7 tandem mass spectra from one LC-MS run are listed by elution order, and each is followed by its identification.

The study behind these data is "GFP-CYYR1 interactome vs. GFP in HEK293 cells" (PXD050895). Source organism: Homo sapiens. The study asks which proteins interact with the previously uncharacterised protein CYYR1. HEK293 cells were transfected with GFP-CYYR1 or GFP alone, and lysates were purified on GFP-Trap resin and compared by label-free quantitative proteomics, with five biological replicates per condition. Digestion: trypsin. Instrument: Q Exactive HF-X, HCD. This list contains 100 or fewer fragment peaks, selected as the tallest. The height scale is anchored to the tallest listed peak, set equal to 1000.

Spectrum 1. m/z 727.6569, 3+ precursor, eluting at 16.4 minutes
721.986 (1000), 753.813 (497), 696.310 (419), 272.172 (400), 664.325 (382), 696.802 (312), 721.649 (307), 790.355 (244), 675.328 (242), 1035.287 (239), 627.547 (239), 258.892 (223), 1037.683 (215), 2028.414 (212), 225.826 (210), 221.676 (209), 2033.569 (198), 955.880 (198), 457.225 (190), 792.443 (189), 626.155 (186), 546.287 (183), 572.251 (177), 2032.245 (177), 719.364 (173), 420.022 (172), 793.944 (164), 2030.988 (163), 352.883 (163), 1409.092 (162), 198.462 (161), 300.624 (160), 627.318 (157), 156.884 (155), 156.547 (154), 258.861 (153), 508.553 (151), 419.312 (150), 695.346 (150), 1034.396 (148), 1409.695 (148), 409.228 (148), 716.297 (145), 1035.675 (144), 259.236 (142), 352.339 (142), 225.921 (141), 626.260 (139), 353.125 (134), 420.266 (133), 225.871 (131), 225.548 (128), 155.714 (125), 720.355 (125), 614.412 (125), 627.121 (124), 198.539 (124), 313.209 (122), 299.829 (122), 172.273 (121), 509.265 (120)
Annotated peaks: 272.172 (y2) | 409.228 (y3) | 546.287 (y4) | 675.328 (y5) | 790.355 (y6) | 313.209 (b2) | 457.225 (b7^2) | 696.310 (b11^2) | 753.813 (b12^2) | 626.260 (y10-NH3^2) | 721.649 (p-H2O^3) | 721.986 (p-NH3^3)
First choice: RRHYNGEAYEDDEHHPR (very likely, 90%)

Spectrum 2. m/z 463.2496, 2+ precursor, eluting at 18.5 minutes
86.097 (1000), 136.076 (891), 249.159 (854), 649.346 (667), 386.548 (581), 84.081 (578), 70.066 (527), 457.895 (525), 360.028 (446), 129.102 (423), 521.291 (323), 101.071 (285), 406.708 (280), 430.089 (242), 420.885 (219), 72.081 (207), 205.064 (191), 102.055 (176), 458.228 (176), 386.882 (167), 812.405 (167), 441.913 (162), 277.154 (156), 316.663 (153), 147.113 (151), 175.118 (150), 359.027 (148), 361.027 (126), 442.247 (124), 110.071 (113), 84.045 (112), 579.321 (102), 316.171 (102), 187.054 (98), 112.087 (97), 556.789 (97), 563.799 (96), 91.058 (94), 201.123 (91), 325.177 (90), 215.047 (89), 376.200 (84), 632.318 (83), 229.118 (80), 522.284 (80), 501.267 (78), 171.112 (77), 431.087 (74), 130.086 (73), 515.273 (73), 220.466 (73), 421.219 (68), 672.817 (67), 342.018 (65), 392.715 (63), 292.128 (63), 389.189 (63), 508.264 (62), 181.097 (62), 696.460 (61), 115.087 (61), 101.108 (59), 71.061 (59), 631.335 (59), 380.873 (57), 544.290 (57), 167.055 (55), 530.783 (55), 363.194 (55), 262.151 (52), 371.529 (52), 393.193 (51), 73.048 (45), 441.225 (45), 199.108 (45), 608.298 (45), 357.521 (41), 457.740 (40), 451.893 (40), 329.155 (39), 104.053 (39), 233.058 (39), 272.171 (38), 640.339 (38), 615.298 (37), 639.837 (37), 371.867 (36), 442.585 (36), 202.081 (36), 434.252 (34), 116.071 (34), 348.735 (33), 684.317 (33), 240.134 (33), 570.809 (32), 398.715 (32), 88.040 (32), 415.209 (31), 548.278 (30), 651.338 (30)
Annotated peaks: 147.113 (y1) | 434.252 (y3) | 521.291 (y4) | 649.346 (y5) | 325.177 (y5^2) | 812.405 (y6) | 406.708 (y6^2) | 277.154 (b2) | 129.102 (y1-H2O) | 130.086 (y1-NH3) | 631.335 (y5-H2O) | 632.318 (y5-NH3) | 316.171 (y5-H2O^2) | 316.663 (y5-NH3^2) | 249.159 (a2) | 84.045 (Q-NH3 immonium) | 84.081 (K-NH3 immonium) | 86.097 (L/I immonium) | 101.071 (Q immonium) | 101.108 (K immonium) | 104.053 (M immonium) | 112.087 (R-NH3 immonium) | 136.076 (Y immonium)
First choice: LYQSMRK (very likely, 95%)

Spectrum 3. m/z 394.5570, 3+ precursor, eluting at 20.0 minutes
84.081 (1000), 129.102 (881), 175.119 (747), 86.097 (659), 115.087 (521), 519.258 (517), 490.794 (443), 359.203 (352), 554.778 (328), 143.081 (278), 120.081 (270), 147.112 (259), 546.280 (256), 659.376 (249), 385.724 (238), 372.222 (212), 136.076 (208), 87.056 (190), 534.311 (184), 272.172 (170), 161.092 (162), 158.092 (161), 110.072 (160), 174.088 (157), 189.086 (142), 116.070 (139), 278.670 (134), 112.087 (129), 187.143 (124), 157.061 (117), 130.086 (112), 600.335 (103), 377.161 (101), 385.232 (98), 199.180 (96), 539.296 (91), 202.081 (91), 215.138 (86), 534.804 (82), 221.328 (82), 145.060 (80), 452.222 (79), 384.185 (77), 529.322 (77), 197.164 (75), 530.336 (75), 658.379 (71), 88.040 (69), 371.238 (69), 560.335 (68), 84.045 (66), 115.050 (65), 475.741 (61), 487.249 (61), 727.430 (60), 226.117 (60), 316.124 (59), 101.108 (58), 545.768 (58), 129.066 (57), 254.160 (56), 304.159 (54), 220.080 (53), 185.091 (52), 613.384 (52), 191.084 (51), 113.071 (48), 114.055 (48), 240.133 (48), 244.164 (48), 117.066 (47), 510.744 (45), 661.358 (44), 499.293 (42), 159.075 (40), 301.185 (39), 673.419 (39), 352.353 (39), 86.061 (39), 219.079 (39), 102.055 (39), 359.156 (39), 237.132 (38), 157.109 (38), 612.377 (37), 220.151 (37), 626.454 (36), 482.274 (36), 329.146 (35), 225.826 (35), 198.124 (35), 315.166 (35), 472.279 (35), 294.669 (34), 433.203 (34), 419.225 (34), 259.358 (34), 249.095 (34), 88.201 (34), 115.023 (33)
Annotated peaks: 175.119 (y1) | 272.172 (y2) | 371.238 (y3) | 727.430 (y6) | 490.794 (y8^2) | 534.311 (y9^2) | 202.081 (b2) | 157.109 (y1-H2O) | 158.092 (y1-NH3) | 254.160 (y2-H2O) | 482.274 (y8-NH3^2) | 87.056 (a1) | 174.088 (a2) | 84.081 (K-NH3 immonium) | 101.108 (K immonium) | 112.087 (R-NH3 immonium)
First choice: NSPRPMKVPR (near certain, 99%)

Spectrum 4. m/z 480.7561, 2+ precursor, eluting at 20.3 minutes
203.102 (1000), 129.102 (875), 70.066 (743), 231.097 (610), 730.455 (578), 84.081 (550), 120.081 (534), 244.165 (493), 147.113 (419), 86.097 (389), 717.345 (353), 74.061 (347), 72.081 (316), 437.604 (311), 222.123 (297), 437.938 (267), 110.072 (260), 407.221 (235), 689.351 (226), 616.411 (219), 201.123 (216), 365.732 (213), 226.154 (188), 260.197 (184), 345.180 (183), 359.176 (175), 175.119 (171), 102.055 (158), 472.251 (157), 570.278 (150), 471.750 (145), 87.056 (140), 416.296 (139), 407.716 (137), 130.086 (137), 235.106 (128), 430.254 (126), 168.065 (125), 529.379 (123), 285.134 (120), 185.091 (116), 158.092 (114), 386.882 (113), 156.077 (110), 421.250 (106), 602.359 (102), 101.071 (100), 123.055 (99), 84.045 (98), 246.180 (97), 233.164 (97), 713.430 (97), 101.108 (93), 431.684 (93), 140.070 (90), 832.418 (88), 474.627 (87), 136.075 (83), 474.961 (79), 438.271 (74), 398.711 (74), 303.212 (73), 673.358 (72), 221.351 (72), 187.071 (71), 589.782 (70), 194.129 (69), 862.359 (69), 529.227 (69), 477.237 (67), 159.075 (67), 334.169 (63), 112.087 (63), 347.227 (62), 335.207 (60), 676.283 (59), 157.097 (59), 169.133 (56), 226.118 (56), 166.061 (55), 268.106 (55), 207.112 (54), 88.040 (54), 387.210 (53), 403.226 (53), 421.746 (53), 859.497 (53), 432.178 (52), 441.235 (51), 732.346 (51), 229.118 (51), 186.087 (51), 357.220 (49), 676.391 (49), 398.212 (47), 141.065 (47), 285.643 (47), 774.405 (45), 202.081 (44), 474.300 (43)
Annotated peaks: 147.113 (y1) | 244.165 (y2) | 407.221 (y6^2) | 285.134 (b2) | 441.235 (b3) | 570.278 (b4) | 285.643 (b4^2) | 717.345 (b5) | 359.176 (b5^2) | 129.102 (y1-H2O) | 130.086 (y1-NH3) | 226.154 (y2-H2O) | 398.212 (y6-H2O^2) | 398.711 (y6-NH3^2) | 689.351 (a5) | 471.750 (p-H2O^2) | 70.066 (P immonium) | 84.045 (E-H2O immonium) | 84.081 (K-NH3 immonium) | 101.108 (K immonium) | 102.055 (E immonium) | 110.072 (H immonium) | 112.087 (R-NH3 immonium) | 120.081 (F immonium) | 472.251 (p-H2O^2+i)
First choice: FHREFPK (near certain, 99%)

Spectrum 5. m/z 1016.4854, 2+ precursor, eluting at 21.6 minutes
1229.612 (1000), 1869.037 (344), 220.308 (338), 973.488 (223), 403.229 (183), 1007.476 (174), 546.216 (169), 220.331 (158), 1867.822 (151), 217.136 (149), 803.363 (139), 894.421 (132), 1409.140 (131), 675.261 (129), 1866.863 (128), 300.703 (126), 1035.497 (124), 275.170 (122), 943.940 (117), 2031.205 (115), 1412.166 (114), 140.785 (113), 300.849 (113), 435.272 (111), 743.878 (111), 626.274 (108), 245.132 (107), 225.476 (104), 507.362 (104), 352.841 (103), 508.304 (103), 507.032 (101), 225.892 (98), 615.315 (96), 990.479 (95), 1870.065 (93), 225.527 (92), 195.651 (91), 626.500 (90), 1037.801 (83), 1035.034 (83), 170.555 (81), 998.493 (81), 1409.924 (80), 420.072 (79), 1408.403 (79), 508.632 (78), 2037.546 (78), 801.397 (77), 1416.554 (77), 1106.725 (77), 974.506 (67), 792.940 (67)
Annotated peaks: 275.170 (y3) | 403.229 (y5) | 990.479 (y10) | 1229.612 (y13) | 615.315 (y13^2) | 743.878 (y15^2) | 801.397 (y16^2) | 894.421 (y18^2) | 245.132 (b2) | 546.216 (b5) | 675.261 (b6) | 803.363 (b7) | 1867.822 (b19-H2O) | 217.136 (a2) | 1007.476 (p-H2O^2)
First choice: LMGEDEKPAAKENSEGAGAK (very likely, 90%)

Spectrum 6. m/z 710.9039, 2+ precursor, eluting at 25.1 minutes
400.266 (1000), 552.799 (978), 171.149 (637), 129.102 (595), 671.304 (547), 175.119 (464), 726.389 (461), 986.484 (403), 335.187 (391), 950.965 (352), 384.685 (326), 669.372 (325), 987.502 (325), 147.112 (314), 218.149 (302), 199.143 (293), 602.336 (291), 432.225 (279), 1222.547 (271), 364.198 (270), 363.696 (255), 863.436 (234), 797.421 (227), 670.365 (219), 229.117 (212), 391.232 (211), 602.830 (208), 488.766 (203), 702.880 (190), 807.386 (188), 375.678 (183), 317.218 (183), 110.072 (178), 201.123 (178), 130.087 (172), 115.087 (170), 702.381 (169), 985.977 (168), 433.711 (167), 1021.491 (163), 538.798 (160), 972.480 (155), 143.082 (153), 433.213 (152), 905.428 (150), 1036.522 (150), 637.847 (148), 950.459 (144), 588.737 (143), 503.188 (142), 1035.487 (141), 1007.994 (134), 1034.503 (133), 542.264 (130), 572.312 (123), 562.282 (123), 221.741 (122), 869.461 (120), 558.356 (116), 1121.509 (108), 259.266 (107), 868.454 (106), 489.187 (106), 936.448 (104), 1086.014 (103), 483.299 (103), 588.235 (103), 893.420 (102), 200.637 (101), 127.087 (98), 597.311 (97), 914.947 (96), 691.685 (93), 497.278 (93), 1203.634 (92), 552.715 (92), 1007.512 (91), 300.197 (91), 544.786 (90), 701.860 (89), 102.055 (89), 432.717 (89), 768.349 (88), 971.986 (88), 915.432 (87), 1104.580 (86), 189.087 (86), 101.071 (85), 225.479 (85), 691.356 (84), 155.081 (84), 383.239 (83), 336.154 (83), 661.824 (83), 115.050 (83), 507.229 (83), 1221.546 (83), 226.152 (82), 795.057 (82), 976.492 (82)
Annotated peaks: 147.112 (y1) | 218.149 (y2) | 317.218 (y3) | 558.356 (y5) | 483.299 (b4) | 863.436 (b7) | 432.225 (b7^2) | 488.766 (b8^2) | 1104.580 (b9) | 552.799 (b9^2) | 1203.634 (b10) | 602.336 (b10^2) | 637.847 (b11^2) | 129.102 (y1-H2O) | 130.087 (y1-NH3) | 201.123 (y2-NH3) | 702.381 (p-NH3^2) | 101.071 (Q immonium) | 110.072 (H immonium) | 702.880 (p-NH3^2+i)
First choice: NRLVQHDLQVAK (very likely, 95%)

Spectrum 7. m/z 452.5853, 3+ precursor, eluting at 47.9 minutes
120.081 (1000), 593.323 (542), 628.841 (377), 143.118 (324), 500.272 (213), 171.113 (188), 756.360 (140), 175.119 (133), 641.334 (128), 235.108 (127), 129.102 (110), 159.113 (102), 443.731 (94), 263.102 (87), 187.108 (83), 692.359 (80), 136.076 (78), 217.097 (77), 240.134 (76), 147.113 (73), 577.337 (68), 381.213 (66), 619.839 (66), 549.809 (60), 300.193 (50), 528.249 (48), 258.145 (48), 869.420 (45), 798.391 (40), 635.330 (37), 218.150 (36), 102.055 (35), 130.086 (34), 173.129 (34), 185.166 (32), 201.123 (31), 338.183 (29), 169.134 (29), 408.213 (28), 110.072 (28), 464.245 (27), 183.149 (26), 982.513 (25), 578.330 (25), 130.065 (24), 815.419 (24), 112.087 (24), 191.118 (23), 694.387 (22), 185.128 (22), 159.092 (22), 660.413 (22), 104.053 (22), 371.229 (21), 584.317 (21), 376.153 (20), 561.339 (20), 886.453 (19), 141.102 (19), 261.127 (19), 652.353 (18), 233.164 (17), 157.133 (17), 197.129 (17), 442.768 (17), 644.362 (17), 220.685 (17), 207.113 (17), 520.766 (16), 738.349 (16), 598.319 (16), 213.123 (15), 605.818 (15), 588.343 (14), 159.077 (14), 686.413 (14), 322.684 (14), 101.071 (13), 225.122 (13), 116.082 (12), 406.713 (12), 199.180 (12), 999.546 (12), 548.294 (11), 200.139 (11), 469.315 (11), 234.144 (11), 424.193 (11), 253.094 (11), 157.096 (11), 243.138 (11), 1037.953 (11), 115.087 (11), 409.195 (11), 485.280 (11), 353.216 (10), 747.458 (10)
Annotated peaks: 175.119 (y1) | 652.353 (y5) | 815.419 (y6) | 408.213 (y6^2) | 886.453 (y7) | 443.731 (y7^2) | 999.546 (y8) | 500.272 (y8^2) | 549.809 (y9^2) | 593.323 (y10^2) | 628.841 (y11^2) | 171.113 (b2) | 258.145 (b3) | 548.294 (y4-NH3) | 635.330 (y5-NH3) | 798.391 (y6-NH3) | 869.420 (y7-NH3) | 982.513 (y8-NH3) | 584.317 (y10-H2O^2) | 619.839 (y11-H2O^2) | 240.134 (b3-H2O) | 143.118 (a2) | 157.133 (internal-LA-CO) | 159.077 (internal-AS) | 159.113 (internal-SV-CO) | 185.128 (internal-LA) | 187.108 (internal-SV) | 207.113 (internal-AY-CO) | 235.108 (internal-AY) | 300.193 (internal-SVL) | 371.229 (internal-ASVL) | 112.087 (R-NH3 immonium) | 120.081 (F immonium) | 136.076 (Y immonium)
First choice: VASVLAYSFSRR (near certain, 99%)